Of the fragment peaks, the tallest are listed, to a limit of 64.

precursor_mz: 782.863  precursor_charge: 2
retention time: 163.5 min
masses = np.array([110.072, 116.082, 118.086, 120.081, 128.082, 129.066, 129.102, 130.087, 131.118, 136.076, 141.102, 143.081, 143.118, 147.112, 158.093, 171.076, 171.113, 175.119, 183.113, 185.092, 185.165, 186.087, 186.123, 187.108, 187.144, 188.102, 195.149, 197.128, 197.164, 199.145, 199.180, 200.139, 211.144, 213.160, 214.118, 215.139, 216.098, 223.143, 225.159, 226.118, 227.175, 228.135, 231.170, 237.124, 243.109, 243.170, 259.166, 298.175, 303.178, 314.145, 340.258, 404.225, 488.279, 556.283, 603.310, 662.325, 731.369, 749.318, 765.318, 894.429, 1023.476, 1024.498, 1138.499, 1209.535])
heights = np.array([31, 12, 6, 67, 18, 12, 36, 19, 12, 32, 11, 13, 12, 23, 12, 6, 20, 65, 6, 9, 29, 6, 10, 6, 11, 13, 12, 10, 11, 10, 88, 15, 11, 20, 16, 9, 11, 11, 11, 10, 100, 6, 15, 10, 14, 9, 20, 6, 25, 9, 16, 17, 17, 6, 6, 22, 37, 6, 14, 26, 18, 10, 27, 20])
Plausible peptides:
#1 IGGQADEYGADALER (prob. 0.99)
Modified residues: none
Monoisotopic mass: 1563.7165 Da
Matched intensity: 28%
Bonds covered: 10 of 14
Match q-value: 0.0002
Neutral mass: 1563.711 Da
Order not shown by the fragments: I1-G2, G9-A10, A12-E14
Ions assigned:
175.119,y1
488.279,y4
603.310,y5
731.369,y7
894.429,y8
1023.476,y9
1138.499,y10
1209.535,y11
171.113,b2
228.135,b3
158.093,y1-NH3
143.118,a2
200.139,a3
243.109,internal-GGQ
314.145,internal-GGQA
136.076,Imm-Y

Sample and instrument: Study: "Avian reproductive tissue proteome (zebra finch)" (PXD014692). Species: Taeniopygia guttata. Conditions of this sample: run type: fraction series; extract: RIPA buffer protein extract, SDS-PAGE in-gel tryptic digest. The enzyme used for digestion was trypsin. Fragmentation: HCD; instrument: Q Exactive.